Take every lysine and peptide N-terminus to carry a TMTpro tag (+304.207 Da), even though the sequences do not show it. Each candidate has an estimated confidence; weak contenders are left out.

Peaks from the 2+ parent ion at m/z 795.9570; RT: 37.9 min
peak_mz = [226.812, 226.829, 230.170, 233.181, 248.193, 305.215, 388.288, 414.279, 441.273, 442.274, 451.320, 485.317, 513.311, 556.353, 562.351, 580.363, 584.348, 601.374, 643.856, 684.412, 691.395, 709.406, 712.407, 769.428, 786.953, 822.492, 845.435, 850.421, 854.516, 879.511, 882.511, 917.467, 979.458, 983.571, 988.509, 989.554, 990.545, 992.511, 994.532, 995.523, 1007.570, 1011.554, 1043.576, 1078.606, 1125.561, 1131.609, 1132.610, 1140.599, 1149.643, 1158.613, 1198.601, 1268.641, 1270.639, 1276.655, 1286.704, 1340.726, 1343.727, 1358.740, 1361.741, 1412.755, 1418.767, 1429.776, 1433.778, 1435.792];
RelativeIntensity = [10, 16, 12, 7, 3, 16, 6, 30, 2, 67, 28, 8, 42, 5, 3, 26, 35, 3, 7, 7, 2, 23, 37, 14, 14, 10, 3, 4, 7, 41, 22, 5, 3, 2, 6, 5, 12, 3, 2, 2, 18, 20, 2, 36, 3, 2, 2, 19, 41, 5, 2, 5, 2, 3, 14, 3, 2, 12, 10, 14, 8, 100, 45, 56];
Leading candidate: HAAQGLEEK
Estimated probability: 0.99
Other candidates: -
Mods: only the fixed ones; Molecular formula: C57[13C]14H117N15[15N]4O21; Theoretical neutral mass: 1589.9023 Da; Precursor error: -1.8 ppm; Share of listed intensity explained: 61%; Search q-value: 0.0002
Fragment matches:
m/z 305.215: intact tag
m/z 414.279: a1
m/z 442.274: b1
m/z 451.320: y1
m/z 485.317: a2
m/z 513.311: b2
m/z 556.353: a3
m/z 562.351: y2-H2O
m/z 580.363: y2
m/z 584.348: b3
m/z 684.412: a4
m/z 691.395: y3-H2O
m/z 709.406: y3
m/z 712.407: b4
m/z 769.428: b5
m/z 786.953: p-H2O²⁺
m/z 822.492: y4
m/z 854.516: a6
m/z 879.511: y5
m/z 882.511: b6
m/z 989.554: y6-H2O
m/z 990.545: y6-NH3
m/z 994.532: b7-NH3
m/z 1007.570: y6
m/z 1011.554: b7
m/z 1078.606: y7
m/z 1132.610: y8-NH3
m/z 1140.599: b8
m/z 1149.643: y8

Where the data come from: Digested with trypsin. Data were collected on Orbitrap Fusion Lumos.